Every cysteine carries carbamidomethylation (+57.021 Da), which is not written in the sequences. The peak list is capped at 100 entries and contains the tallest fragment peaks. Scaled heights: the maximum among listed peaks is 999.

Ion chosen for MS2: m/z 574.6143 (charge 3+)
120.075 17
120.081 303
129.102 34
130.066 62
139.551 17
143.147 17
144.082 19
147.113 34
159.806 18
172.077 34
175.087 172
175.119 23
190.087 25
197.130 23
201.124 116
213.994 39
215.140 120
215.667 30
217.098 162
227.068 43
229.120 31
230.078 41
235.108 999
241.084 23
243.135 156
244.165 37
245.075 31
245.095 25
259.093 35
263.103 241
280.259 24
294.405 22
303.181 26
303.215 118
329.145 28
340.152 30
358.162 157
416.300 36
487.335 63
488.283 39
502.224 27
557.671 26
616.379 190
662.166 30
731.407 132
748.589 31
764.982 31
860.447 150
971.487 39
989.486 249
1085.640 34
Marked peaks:
147.113 → y1 +K
303.215 → y2 +R
416.300 → y3 +I
487.335 → y4 +A
616.379 → y5 +E
731.407 → y6 +D
860.447 → y7 +E
989.486 → y8 +E
263.103 → b2 +DF
129.102 → y1-18
971.487 → y8-18
245.095 → b2-18
235.108 → a2
201.124 → internal DL-28
215.140 → internal LE-28
227.068 → internal ED-18
229.120 → internal DL
241.084 → internal EE-18
243.135 → internal LE
245.075 → internal ED
259.093 → internal EE
340.152 → internal LED-18
358.162 → internal LED
120.081 → imm(F)
Shortlist:
- DFLEDLEEDEAIRK, 99%
PTMs: none; Calculated mass: 1720.8156 Da; Matched intensity: 76%; Taxon: Homo sapiens; Precursor neutral mass: 1720.821 Da

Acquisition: Organism of origin: Homo sapiens. Ions fragmented via HCD.